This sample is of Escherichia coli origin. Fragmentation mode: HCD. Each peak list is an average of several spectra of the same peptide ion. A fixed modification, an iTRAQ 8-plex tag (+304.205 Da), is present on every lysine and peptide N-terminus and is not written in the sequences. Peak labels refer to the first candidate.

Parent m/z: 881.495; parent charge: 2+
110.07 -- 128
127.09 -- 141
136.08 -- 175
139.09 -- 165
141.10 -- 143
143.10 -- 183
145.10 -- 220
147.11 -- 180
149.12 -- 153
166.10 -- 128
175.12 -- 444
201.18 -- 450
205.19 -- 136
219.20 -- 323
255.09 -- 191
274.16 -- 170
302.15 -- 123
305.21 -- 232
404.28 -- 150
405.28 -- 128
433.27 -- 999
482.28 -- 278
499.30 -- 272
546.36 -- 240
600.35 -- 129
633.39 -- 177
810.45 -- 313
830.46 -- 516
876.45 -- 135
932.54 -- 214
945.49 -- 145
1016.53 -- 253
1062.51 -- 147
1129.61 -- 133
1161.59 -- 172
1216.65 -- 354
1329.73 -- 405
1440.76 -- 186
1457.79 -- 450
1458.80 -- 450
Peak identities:
175.12,y1
499.30,y5
600.35,y6
830.46,y8
945.49,y9
1016.53,y10
1129.61,y11
1216.65,y12
1329.73,y13
433.27,b1
546.36,b2
633.39,b3
932.54,b6
482.28,y5-NH3
405.28,a1
305.21,cleaved tag
Leading candidate: QLSIADVMTPGGIR
Probability: 99%
PTMs: only the fixed ones; Elemental formula: C69[13C]7H132N21[15N]O23S; Intensity explained: 50%; Protein: Arabinose 5-phosphate isomerase KdsD (kdsD, P45395); Protein positions: 270-283; Order not fixed by the main ion series: V7-M8, P10-I13